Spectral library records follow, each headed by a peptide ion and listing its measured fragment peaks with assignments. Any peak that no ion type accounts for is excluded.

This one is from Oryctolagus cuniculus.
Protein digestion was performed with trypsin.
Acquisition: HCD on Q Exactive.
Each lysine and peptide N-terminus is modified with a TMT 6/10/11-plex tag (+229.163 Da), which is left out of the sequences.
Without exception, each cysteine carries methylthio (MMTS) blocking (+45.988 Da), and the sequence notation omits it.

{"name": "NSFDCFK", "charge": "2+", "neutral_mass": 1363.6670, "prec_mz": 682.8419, "mz_values": [120.081, 230.170, 316.218, 344.213, 350.133, 376.275, 403.251, 431.245, 523.341, 550.317, 578.314, 672.341, 674.318, 676.307, 693.340, 787.367], "intensity_values": [7, 100, 15, 29, 3, 19, 13, 17, 9, 8, 10, 19, 8, 3, 46, 10], "label": ["F immonium", "cleaved tag", "a1", "b1", "int(SFD)", "y1", "a2", "b2", "y2", "a3", "b3", "y3", "p-NH3++", "b4-NH3", "b4", "y4"]}
Confidence in the match: 99%